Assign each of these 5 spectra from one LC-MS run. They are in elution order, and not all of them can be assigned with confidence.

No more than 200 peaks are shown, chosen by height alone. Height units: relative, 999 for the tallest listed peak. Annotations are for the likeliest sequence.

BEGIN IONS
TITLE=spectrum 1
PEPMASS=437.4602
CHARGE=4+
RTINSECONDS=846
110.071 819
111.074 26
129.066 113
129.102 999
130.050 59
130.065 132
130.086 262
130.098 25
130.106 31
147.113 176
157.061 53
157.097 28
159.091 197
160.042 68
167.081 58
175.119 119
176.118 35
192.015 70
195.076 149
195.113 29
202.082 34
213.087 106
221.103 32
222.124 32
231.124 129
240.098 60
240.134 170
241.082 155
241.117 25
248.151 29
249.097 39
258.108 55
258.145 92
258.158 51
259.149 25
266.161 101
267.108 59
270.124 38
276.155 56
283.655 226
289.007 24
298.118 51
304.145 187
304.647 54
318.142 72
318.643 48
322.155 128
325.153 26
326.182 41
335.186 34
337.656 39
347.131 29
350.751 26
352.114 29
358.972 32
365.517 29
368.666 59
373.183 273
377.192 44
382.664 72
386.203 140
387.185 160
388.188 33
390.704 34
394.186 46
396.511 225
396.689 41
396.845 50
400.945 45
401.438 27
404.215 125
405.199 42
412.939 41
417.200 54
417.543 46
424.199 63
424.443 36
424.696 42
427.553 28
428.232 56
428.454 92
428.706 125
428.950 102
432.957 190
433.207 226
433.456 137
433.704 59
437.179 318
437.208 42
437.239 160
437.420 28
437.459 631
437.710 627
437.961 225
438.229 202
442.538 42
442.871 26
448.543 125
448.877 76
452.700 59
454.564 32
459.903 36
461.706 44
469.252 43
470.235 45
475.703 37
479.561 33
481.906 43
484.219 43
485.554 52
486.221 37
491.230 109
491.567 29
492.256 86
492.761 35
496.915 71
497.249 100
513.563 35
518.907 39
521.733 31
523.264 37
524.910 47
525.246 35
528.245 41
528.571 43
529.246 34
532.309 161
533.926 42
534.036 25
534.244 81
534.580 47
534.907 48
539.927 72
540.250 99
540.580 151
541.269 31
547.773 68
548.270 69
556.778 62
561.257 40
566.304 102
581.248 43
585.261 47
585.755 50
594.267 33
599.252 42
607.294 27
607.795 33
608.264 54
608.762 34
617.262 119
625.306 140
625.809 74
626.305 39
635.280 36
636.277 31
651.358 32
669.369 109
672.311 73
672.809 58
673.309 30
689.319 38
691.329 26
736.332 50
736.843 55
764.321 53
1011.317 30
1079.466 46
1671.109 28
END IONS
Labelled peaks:
ion	m/z
y_1-H2O+	129.102
immonium H	110.071
parent++++	437.459
parent++++ isotope	437.710
y_1-NH3+	130.086
parent-NH3++++	433.207
parent++++ 2nd isotope	437.961
immonium W	159.091
parent-H2O++++	432.957
y_1+	147.113
internal E(-18.01)K	240.134
y_4+	532.309
y_3-NH3+	387.185
b_2-H2O+	241.082
y_3-H2O+	386.203
y_9++	625.306
parent-NH3++++ isotope	433.456
y_3+	404.215
b_10+++	448.543
b_5-H2O+	617.262
b_11+++	491.230
y_5+	669.369
internal KH	266.161
y_11+++ isotope	497.249
y_2-H2O+	258.145
y_7++	492.256
b_12+++	534.244
b_10+++ isotope	448.877
y_9++ isotope	625.809
b_10++	672.311
y_12+++	539.927
b_5++	318.142
b_6++	382.664
y_11+++	496.915
y_8-NH3++	548.270
y_8-H2O++	547.773
y_8++	556.778
internal QE-H2O	240.098
parent-NH3++++ 2nd isotope	433.704
internal HE	267.108
b_10++ isotope	672.809
y_2+	276.155
internal QE	258.108
b_9++	608.264
b_6+	764.321
b_11++	736.332
b_5++ isotope	318.643
b_12+++ isotope	534.580
internal E(-18.01)KH	377.192
internal HEWQ	581.248
y_12++++	405.199
b_9-H2O++	599.252
y_5-H2O++	326.182
internal HE-H2O	249.097
y_9++ 2nd isotope	626.305
internal HKQE	523.264
b_7++	475.703
b_5+	635.280
y_10+++	459.903
y_7++ isotope	492.761
y_5++	335.186
b_9++ isotope	608.762
y_6-NH3++	390.704
y_3-NH3+ isotope	388.188
internal E(-18.01)K-H2O	222.124
y_5-H2O+	651.358
b_5+ isotope	636.277
b_10++ 2nd isotope	673.309
b_3-H2O+	352.114
b_11+++ isotope	491.567
immonium H isotope	111.074
y_2-H2O+ isotope	259.149
Interpretation: EEE(-18.01)KHEWQHKQEK (low); else EE(-18.01)EKHEWQHKQEK (very low); else E(-18.01)EEKHEWQHKQEK (very low)

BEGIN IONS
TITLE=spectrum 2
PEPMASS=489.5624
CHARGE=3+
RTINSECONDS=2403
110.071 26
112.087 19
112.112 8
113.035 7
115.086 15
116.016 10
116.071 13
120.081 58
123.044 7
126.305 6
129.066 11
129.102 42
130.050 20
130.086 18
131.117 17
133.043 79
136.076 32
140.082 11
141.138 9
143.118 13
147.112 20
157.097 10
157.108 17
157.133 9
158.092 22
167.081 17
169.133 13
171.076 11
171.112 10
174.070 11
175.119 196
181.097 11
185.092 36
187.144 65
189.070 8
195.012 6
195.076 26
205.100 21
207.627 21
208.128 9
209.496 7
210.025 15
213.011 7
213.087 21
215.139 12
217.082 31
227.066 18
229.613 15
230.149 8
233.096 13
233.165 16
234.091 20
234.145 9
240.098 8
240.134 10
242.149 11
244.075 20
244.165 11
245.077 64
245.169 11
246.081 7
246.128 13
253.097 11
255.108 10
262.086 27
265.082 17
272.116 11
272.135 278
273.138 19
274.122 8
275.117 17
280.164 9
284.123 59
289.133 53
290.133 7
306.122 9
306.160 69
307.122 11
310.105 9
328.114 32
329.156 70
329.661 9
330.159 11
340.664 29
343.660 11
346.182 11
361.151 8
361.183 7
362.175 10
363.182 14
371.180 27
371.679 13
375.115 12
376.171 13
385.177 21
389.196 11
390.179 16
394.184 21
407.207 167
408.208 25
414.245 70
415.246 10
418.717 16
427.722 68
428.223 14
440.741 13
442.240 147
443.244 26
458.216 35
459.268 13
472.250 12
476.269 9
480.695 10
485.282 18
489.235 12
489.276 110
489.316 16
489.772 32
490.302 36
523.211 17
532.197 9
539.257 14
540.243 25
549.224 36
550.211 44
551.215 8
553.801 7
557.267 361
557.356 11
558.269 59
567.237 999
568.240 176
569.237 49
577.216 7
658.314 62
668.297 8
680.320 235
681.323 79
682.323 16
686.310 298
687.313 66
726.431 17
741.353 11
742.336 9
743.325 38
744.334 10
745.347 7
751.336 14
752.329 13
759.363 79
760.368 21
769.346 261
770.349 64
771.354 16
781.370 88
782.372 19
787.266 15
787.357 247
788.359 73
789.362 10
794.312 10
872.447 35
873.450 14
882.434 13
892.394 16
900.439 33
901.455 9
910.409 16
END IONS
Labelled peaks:
ion	m/z
y_4+	567.237
b_5+	557.267
b_6+	686.310
b_2+	272.135
b_7-H2O+	769.346
b_7+	787.357
y_5+	680.320
y_1+	175.119
y_4+ isotope	568.240
y_3+	407.207
b_4+	442.240
y_6+	781.370
immonium C(cam)	133.043
y_5+ isotope	681.323
a_7+	759.363
b_7+ isotope	788.359
b_3+	329.156
a_4+	414.245
y_2+	306.160
b_6+ isotope	687.313
internal TI-CO	187.144
b_7-H2O+ isotope	770.349
internal DE	245.077
a_6+	658.314
b_5+ isotope	558.269
y_4++	284.123
y_2-NH3+	289.133
y_4+ 2nd isotope	569.237
y_4-NH3+	550.211
y_4-H2O+	549.224
a_8+	872.447
b_8+	900.439
internal DE-CO	217.082
y_5++	340.664
internal C(+57.02)T	262.086
b_4+ isotope	443.244
y_3+ isotope	408.208
b_5-NH3+	540.243
y_1-NH3+	158.092
b_7++	394.184
b_7-H2O++	385.177
a_7+ isotope	760.368
internal TM-CO	205.100
internal C(+57.02)T-H2O	244.075
internal C(+57.02)T-CO	234.091
b_2+ isotope	273.138
immonium R-NH3	112.087
y_6+ isotope	782.372
internal DE-H2O	227.066
y_4-H2O++	275.117
y_1-H2O+	157.108
y_3-NH3+	390.179
y_7+	910.409
b_7-H2O+ 2nd isotope	771.354
y_7-H2O+	892.394
y_5+ 2nd isotope	682.323
a_8+ isotope	873.450
b_5-H2O+	539.257
internal GI-CO	143.118
internal TM	233.096
internal IC(+57.02)-CO	246.128
b_8-H2O+	882.434
internal TI	215.139
b_6++	343.660
b_3+ isotope	330.159
y_3-H2O+	389.196
b_2-NH3+	255.108
b_7+ 2nd isotope	789.362
internal GI	171.112
a_4+ isotope	415.246
b_6-H2O+	668.297
y_4-NH3+ isotope	551.215
internal IC(+57.02)	274.122
y_2-NH3+ isotope	290.133
internal DE isotope	246.081
Interpretation: RN(+0.98)GIDETIC(+57.02)TMR (very high)

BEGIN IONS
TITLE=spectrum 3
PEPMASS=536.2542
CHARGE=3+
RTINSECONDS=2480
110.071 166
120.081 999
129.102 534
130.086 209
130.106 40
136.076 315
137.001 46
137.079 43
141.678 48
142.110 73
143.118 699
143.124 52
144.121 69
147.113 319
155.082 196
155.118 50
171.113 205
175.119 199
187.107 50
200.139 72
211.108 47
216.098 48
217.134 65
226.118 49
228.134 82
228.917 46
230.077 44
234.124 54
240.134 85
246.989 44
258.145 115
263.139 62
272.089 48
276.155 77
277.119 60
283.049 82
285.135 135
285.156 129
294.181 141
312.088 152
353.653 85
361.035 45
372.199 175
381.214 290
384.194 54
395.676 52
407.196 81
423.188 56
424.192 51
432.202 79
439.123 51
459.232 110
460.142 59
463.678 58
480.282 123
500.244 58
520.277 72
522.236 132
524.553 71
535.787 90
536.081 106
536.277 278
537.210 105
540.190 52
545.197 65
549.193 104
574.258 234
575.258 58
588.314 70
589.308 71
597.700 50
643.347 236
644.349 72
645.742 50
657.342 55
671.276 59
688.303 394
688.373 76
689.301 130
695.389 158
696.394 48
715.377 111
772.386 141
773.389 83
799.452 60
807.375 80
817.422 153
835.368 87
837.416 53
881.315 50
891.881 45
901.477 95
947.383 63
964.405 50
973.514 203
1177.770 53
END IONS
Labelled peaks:
ion	m/z
immonium F	120.081
y_1-H2O+	129.102
b_6+	688.303
y_1+	147.113
immonium Y	136.076
y_3+	381.214
y_5+	643.347
b_5+	574.258
y_1-NH3+	130.086
b_3+	372.199
y_2+	294.181
y_6+	772.386
b_6+ isotope	689.301
y_4+	480.282
b_4+	459.232
b_7+	835.368
y_6+ isotope	773.389
a_7+	807.375
y_5+ isotope	644.349
b_8-NH3+	947.383
b_6-NH3+	671.276
b_5+ isotope	575.258
b_8+	964.405
immonium Y isotope	137.079
y_1-H2O+ isotope	130.106
Interpretation: RSQSDNFEYVSFK (very high)

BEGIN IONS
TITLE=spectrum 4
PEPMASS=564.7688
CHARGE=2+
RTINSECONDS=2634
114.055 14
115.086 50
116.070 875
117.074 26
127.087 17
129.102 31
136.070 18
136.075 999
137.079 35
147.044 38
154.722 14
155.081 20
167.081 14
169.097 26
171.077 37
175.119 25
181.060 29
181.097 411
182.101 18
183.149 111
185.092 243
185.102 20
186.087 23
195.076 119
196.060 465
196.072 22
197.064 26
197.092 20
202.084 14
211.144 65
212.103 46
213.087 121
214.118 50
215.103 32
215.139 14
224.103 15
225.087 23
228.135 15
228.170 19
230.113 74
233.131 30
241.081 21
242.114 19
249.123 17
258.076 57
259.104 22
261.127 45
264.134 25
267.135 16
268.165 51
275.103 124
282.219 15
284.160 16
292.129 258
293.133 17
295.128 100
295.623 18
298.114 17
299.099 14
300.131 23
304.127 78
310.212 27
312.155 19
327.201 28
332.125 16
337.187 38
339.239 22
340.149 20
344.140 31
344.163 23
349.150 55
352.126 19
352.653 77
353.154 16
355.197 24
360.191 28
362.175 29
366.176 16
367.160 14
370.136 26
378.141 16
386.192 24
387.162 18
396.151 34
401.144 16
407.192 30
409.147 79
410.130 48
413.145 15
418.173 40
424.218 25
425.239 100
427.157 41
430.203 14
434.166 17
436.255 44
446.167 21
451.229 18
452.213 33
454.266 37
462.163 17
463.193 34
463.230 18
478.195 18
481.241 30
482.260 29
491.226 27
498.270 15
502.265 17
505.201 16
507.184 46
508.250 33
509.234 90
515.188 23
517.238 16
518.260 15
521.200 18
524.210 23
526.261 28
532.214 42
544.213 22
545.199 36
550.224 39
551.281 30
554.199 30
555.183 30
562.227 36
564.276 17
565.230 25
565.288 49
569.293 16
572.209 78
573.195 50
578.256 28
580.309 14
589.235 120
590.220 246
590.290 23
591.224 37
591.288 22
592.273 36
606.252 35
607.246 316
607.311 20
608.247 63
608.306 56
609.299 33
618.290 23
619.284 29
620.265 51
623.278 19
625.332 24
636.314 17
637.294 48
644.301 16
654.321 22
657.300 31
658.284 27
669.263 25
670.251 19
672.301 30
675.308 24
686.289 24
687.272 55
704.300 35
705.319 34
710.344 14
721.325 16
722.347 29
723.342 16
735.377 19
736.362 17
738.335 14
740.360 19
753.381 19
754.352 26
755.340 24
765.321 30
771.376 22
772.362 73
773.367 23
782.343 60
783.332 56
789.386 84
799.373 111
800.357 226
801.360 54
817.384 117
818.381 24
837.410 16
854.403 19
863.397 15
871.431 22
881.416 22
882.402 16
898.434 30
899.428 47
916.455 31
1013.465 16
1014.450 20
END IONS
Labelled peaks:
ion	m/z
immonium Y	136.075
y_1+	116.070
y_2-NH3+	196.060
b_6+	607.246
b_2+	292.129
b_6-NH3+	590.220
b_8-NH3+	800.357
b_2-NH3+	275.103
y_2+	213.087
b_6-H2O+	589.235
y_2-H2O+	195.076
b_8+	817.384
internal PL-CO	183.149
b_8-H2O+	799.373
y_4+	425.239
y_3-NH3+	295.128
a_8+	789.386
internal PL	211.144
b_6+ isotope	608.247
b_3+	349.150
b_7-NH3+	687.272
b_8-NH3+ isotope	801.360
internal GPL	268.165
b_9-NH3+	899.428
b_5-H2O+	532.214
b_5+	550.224
b_6-NH3+ isotope	591.224
b_7+	704.300
immonium Y isotope	137.079
b_4+	463.193
b_9+	916.455
b_9-H2O+	898.434
internal PLV	310.212
y_2-NH3+ isotope	197.064
y_1+ isotope	117.074
internal VN(-17.03)-CO	169.097
a_2+	264.134
b_7-H2O+	686.289
internal SGPL	355.197
b_8+ isotope	818.381
internal QG	186.087
internal QGN	300.131
internal GNS	259.104
b_4-NH3+	446.167
internal VN(-17.03)	197.092
internal GP	155.081
y_3+	312.155
internal SGP	242.114
internal QGNS	387.162
internal GP-CO	127.087
b_2+ isotope	293.133
y_9+	837.410
b_10+	1013.465
b_3-NH3+	332.125
internal SGP-H2O	224.103
Interpretation: YQGNSGPLVN(-17.03)P (moderate)

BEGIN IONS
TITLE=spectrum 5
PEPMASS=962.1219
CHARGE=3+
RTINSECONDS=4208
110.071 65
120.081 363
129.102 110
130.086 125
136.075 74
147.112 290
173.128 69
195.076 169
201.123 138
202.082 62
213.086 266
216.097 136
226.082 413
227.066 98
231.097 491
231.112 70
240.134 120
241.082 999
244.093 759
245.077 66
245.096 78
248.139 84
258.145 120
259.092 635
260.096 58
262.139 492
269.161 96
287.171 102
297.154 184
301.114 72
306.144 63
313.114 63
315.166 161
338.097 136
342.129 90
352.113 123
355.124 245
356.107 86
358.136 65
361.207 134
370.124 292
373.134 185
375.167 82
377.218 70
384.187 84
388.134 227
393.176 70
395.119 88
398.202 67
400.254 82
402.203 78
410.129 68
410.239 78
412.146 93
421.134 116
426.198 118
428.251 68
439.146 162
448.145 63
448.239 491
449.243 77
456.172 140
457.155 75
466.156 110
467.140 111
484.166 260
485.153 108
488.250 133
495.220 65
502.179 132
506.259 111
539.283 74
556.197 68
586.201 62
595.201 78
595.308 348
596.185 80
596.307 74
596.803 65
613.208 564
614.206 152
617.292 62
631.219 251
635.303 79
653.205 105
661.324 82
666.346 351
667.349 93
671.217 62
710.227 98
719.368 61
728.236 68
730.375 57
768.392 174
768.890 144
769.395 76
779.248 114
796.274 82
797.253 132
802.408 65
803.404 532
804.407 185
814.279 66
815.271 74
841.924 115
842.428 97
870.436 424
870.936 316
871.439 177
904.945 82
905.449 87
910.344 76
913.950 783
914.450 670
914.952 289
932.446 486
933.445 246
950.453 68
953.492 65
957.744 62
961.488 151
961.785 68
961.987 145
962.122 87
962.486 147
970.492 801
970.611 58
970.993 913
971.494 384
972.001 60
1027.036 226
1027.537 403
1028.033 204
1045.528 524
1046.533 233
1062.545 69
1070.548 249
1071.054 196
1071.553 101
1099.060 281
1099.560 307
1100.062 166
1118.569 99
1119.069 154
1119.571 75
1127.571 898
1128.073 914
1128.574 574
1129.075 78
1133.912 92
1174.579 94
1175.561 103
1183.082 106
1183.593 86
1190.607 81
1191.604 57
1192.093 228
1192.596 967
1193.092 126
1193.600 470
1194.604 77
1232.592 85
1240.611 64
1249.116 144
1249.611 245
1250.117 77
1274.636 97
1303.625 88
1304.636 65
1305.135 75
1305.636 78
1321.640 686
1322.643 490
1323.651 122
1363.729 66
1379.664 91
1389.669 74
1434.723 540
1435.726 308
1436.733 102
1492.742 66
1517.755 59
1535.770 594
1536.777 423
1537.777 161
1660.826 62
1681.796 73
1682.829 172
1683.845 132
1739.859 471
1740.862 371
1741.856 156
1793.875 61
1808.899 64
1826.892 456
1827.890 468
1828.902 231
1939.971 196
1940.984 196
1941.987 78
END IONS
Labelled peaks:
ion	m/z
b_2-H2O+	241.082
y_10+	1192.596
y_21++ isotope	1128.073
y_17++ isotope	970.993
y_21++	1127.571
y_17++	970.492
y_16++	913.950
internal EN	244.093
y_11+	1321.640
y_16++ isotope	914.450
b_2+	259.092
y_13+	1535.770
y_21++ 2nd isotope	1128.574
b_5-H2O+	613.208
y_12+	1434.723
y_7+	803.404
y_9+	1045.528
y_2+	262.139
y_4+	448.239
a_2+	231.097
y_11+ isotope	1322.643
y_8+	932.446
y_15+	1739.859
y_10+ isotope	1193.600
y_16+ isotope	1827.890
y_16+	1826.892
y_15++	870.436
y_13+ isotope	1536.777
internal EN-H2O	226.082
y_18++ isotope	1027.537
y_17++ 2nd isotope	971.494
y_15+ isotope	1740.862
immonium F	120.081
y_6+	666.346
y_5+	595.308
y_15++ isotope	870.936
y_12+ isotope	1435.726
y_20++ isotope	1099.560
b_3-H2O+	370.124
y_1+	147.112
y_16++ 2nd isotope	914.952
y_20++	1099.060
b_4-H2O+	484.166
b_5+	631.219
y_19++	1070.548
y_8+ isotope	933.445
y_23++ isotope	1249.611
internal EEN-H2O	355.124
y_9+ isotope	1046.533
y_16+ 2nd isotope	1828.902
y_22++	1192.093
b_3+	388.134
y_18++	1027.036
y_18++ 2nd isotope	1028.033
y_17+	1939.971
y_19++ isotope	1071.054
y_17+ isotope	1940.984
internal EEN	373.134
y_7+ isotope	804.407
y_15++ 2nd isotope	871.439
y_13++	768.392
y_14+	1682.829
y_20++ 2nd isotope	1100.062
y_13+ 2nd isotope	1537.777
internal GGSI	315.166
y_15+ 2nd isotope	1741.856
y_21-H2O++ isotope	1119.069
y_23++	1249.116
y_13++ isotope	768.890
internal SI	201.123
internal EN-CO	216.097
y_3+	361.207
y_14+ isotope	1683.845
b_4+	502.179
y_1-NH3+	130.086
y_11+ 2nd isotope	1323.651
internal GSI	258.145
internal GSI-H2O	240.134
y_14++	841.924
y_1-H2O+	129.102
b_4-NH3+	485.153
y_22-H2O++	1183.082
y_10-NH3+	1175.561
y_12+ 2nd isotope	1436.733
y_19++ 2nd isotope	1071.553
y_21-H2O++	1118.569
y_14++ isotope	842.428
y_10-H2O+	1174.579
y_6+ isotope	667.349
y_11-H2O+	1303.625
parent+++	962.122
y_16-H2O++ isotope	905.449
y_22-H2O++ isotope	1183.593
y_16-H2O++	904.945
y_11++	661.324
y_11-H2O+ 2nd isotope	1305.636
y_17+ 2nd isotope	1941.987
internal EN isotope	245.096
y_21++ 3rd isotope	1129.075
y_7++	402.203
y_4+ isotope	449.243
y_10+ 2nd isotope	1194.604
y_23++ 2nd isotope	1250.117
y_13++ 2nd isotope	769.395
y_21-H2O++ 2nd isotope	1119.571
y_5+ isotope	596.307
b_8-NH3+	815.271
internal NEG	301.114
internal SGFT	393.176
internal SI-CO	173.128
b_7-NH3+	728.236
b_8-H2O+	814.279
y_11-H2O+ isotope	1304.636
internal NEGG	358.136
immonium H	110.071
y_23-NH3++	1240.611
internal GFT	306.144
internal GGS	202.082
b_6-NH3+	671.217
y_17++ 3rd isotope	972.001
y_13-H2O+	1517.755
b_2+ isotope	260.096
Interpretation: EEENEGGSILSGFTLEFLEHAFSVDK (very high)

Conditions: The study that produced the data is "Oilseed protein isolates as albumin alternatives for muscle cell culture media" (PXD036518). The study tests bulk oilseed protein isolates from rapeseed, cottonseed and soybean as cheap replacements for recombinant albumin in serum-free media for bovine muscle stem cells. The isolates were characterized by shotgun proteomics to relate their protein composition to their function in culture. Conditions of this sample: organism: Glycine max; material: soybean protein isolate; extract: alkaline extraction, acid precipitation, soluble at pH 7.2, ultrafiltration 3 kDa. The digesting enzyme was trypsin. How were the spectra acquired? On Orbitrap Exploris 480, using HCD.